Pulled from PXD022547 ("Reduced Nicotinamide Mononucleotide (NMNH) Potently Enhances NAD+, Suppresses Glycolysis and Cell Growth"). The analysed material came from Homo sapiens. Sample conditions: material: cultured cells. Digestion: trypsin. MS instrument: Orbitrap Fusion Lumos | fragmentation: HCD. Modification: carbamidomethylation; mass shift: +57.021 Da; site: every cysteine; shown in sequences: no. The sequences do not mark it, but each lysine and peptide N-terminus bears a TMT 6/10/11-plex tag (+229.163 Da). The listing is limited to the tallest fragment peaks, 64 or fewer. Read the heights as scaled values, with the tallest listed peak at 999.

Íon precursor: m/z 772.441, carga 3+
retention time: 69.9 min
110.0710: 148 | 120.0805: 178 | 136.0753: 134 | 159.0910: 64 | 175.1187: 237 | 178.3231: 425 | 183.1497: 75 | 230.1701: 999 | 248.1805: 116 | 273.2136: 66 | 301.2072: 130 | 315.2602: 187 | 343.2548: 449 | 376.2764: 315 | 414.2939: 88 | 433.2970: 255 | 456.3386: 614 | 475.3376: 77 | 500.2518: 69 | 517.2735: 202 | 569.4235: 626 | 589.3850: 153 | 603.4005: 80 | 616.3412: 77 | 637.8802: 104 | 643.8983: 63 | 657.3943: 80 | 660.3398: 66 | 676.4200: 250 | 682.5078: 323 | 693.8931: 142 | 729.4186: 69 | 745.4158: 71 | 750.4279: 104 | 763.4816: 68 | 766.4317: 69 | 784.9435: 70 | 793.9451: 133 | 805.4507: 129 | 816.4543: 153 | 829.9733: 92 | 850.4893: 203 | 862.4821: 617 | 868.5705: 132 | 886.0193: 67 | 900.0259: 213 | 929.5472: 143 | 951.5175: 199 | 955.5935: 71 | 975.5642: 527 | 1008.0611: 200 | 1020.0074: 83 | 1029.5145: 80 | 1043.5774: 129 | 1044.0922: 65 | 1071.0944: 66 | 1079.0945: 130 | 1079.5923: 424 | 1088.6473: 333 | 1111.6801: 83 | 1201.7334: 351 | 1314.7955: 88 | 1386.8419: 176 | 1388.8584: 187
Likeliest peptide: ALGGEGWEKLSLVPSSAR - 0.99
Mods: only the fixed ones
Chemical formula: C98[13C]8H173N25[15N]2O30
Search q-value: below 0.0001
From protein: FAD synthase (FLAD1, Q8NFF5)
Location: 211-228
Order not shown by the fragments: G3-E5, G6-E8, P14-A17
Identified fragments: {"Imm-W": 159.0910, "y1": 175.1187, "cleaved tag": 230.1701, "a1": 273.2136, "b1": 301.2072, "b2": 414.2939, "y5-NH3": 500.2518, "y5": 517.2735, "y6": 616.3412, "y10(2+)": 643.8983, "b9(2+)": 693.8931, "y7": 729.4186, "b10(2+)": 750.4279, "precursor-H2O(3+)": 766.4317, "b11-H2O(2+)": 784.9435, "b11(2+)": 793.9451, "y8": 816.4543, "y13(2+)": 829.9733, "b12(2+)": 850.4893, "b13(2+)": 900.0259, "y9": 929.5472, "y16(2+)": 951.5175, "y17(2+)": 1008.0611, "b8": 1029.5145, "b17(2+)": 1071.0944}
Apparently also in the isolation window: ILIIGESGVGK (2+, m/z 772.49): y1 376.2764, y2 433.2970, b2 456.3386, b3 569.4235, y4 589.3850, y5 676.4200, b4 682.5078, y7 862.4821, b6 868.5705, y8 975.5642, y9 1088.6473, y10 1201.7334